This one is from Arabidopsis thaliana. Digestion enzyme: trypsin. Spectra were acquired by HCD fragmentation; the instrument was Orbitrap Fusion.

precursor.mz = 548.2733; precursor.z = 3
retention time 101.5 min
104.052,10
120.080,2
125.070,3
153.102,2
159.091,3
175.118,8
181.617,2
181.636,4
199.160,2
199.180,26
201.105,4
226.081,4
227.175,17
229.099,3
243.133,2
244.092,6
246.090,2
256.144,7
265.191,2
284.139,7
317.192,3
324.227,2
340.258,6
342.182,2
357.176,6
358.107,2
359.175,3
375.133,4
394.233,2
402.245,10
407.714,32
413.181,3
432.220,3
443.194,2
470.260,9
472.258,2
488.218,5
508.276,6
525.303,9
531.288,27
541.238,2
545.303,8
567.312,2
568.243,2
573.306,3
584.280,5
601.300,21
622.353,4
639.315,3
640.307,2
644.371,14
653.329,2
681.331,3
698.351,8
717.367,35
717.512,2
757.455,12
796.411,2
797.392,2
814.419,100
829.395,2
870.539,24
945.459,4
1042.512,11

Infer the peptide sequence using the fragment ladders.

With m/z 548.2733 and charge 3+, the precursor has a neutral mass of 1641.798 Da.

y series, C-terminal end first, starting from the mass of water plus a proton (19.018):
y1 175.118: +156.100 = R
y3 402.245: +227.127 = a mass that would fit A + R, or L/I + N, or Q + V
y4 531.288: +129.043 = E
y5 717.367: +186.079 = W
y6 814.419: +97.052 = P
y7 945.459: +131.040 = M
y8 1042.512: +97.053 = P
Delta (MH+ - last y): 600.29 = an unread stretch

b series, read from the N-terminus, beginning at a proton (1.007):
b2 227.175: +226.168 = a gap consistent with L/I + L/I
b4 470.260: +243.085 = a mass that would fit D + Q, or E + N, or G + W
b5 601.300: +131.040 = M
b6 698.351: +97.051 = P
b7 829.395: +131.044 = M

Reading, N- to C-terminus: <gap 226.168><gap 243.085>MPMPWE<gap 227.127>R (unresolved stretches are given as masses).

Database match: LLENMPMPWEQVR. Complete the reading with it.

226.168 = LL (calculated 226.168)
243.085 = EN (calculated 243.086)
227.127 = QV (calculated 227.127)
The whole peptide comes to 1641.801 Da, against 1641.798 measured.

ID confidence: confident, 99%
Marked peaks: 104.052 is immonium M, 159.091 is immonium W, 175.118 is y1, 199.180 is a2, 201.105 is int. MP-CO, 226.081 is int. EN-H2O, 227.175 is b2, 229.099 is int. MP, 243.133 is int. LE, 244.092 is int. EN, 246.090 is int. NM, 256.144 is int. PW-CO, 284.139 is int. PW, 357.176 is int. LEN, 375.133 is int. ENM, 402.245 is y3, 407.714 is y6 2+, 413.181 is int. PWE, 470.260 is b4, 488.218 is int. LENM, 531.288 is y4, 541.238 is int. PWEQ, 573.306 is a5, 584.280 is b5-NH3, 601.300 is b5, 640.307 is int. PWEQV, 681.331 is b6-NH3, 698.351 is b6, 717.367 is y5, 796.411 is y6-H2O, 797.392 is y6-NH3, 814.419 is y6, 829.395 is b7, 945.459 is y7, 1042.512 is y8